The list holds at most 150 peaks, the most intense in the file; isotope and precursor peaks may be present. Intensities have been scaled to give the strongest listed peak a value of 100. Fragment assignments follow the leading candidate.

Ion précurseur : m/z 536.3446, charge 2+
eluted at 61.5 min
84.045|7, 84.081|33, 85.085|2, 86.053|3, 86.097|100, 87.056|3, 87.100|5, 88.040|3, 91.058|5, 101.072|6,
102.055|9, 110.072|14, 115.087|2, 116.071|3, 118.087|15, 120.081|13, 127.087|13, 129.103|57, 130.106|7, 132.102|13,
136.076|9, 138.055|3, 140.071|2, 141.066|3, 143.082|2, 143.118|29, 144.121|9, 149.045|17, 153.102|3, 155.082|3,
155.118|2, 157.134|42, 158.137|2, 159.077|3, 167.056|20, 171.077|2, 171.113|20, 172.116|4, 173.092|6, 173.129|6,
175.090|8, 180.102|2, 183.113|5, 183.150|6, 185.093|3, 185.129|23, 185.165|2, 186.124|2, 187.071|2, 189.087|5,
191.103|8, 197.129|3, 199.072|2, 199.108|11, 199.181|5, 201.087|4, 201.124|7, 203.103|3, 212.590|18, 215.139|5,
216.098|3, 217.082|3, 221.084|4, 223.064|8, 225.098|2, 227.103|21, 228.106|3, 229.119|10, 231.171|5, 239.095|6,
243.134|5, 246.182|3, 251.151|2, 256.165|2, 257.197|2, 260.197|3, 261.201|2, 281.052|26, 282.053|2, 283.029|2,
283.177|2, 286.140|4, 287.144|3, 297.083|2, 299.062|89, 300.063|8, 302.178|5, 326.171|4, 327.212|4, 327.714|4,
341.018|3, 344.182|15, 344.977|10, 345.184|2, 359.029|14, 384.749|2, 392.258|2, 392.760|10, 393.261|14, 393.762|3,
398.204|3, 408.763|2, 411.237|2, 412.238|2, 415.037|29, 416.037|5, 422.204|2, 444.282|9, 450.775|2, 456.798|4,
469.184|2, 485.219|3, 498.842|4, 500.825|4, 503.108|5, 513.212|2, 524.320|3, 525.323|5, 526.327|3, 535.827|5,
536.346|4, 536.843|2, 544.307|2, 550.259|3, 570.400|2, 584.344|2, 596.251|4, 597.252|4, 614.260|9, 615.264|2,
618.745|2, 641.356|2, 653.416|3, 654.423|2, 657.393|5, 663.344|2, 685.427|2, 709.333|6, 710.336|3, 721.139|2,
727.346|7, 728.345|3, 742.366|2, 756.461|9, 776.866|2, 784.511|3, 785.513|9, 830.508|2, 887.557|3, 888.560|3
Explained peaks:
y1 +L 132.102
y2 +V 231.171
y7^2 408.763
y8 +A 887.557
y8^2 444.282
y9^2 +L 500.825
b2 +AL 185.129
b3 +A 256.165
a2 157.134
prec^2 536.346
immonium K-NH3 84.081
immonium L/I 86.097
immonium D 88.040
immonium K-NH3 isotope 85.085
immonium L/I isotope 87.100
a2 isotope 158.137
prec^2 isotope 536.843
y8 isotope 888.560
Proposed sequence: ALADTKKIVL (leaning)
Neutral mass: 1070.675 Da

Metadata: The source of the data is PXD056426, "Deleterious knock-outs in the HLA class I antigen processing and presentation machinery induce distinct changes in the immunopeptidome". The sample was prepared from Homo sapiens. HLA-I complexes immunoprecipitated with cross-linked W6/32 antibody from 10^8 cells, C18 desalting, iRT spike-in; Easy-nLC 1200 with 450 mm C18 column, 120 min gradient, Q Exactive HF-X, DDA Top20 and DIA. Sample conditions: strain: HAP1; material: cultured cells; extract: HLA class I immunopeptides (W6/32 immunoprecipitation). Measurement was carried out with no protease digestion. The spectra were recorded with HCD fragmentation.